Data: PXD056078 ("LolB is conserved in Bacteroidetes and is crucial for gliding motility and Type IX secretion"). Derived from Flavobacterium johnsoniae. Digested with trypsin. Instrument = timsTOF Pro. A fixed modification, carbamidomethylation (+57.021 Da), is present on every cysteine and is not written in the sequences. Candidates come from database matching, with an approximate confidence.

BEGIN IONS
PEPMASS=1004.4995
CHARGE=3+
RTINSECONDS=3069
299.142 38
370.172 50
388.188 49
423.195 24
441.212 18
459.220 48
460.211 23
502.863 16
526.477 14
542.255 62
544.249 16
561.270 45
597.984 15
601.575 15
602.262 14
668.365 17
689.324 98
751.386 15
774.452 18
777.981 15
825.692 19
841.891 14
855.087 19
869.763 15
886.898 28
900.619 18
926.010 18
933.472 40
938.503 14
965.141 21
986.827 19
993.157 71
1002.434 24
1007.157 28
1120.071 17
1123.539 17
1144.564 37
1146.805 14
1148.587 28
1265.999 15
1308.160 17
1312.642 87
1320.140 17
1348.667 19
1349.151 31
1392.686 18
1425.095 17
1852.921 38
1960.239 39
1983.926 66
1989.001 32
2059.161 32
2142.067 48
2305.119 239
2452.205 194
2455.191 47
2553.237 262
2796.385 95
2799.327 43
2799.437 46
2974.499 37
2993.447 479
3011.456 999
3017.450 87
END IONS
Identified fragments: 370.172 -> b4-H2O, 388.188 -> b4, 441.212 -> b5-H2O, 459.220 -> b5, 542.255 -> b6-H2O, 668.365 -> y6, 689.324 -> b7-H2O, 751.386 -> y7-H2O, 1144.564 -> y10, 1312.642 -> y23^2, 2142.067 -> y19, 2305.119 -> y20, 2452.205 -> y21, 2553.237 -> y22, 2796.385 -> y25, 3011.456 -> precursor
Match: NTTAATFYDGLENLKEVNFNTSSISFK
Est. probability: 90%
Mods: none
Formula: C134H203N33O46
Intensity explained: 57%
Bonds covered: 8 of 26
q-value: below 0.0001
Taxon: Flavobacterium johnsoniae
Neutral mass: 3010.477 Da